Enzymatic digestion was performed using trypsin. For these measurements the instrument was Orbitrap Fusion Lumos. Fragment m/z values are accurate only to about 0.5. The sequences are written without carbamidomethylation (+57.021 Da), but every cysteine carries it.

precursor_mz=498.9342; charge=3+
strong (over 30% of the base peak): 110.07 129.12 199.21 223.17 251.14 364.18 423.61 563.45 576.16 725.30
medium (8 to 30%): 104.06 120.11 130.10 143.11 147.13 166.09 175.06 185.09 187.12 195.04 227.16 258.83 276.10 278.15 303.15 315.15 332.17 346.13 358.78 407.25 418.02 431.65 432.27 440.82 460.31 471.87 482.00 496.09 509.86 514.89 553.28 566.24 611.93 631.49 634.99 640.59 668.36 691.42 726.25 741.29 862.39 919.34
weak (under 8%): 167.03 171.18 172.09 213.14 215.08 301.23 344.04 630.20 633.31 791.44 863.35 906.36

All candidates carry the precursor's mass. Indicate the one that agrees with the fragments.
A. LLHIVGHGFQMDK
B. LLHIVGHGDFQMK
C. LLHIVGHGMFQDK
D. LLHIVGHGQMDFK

B, sequence LLHIVGHGDFQMK.

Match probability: 99%
Labelled peaks:
104.06  imm(M)
110.07  imm(H)
120.11  imm(F)
129.12  y1-H2O
147.13  y1
199.21  a2
227.16  b2
278.15  y2
315.15  b9³⁺
364.18  b3
423.61  y11³⁺
431.65  y7²⁺
460.31  y8²⁺
471.87  b9²⁺
509.86  y9²⁺
553.28  y4
566.24  y10²⁺
633.31  b6
634.99  y11²⁺
668.36  y5
691.42  y12²⁺
725.30  y6
726.25  y6 iso1
862.39  y7
863.35  y7 iso1
919.34  y8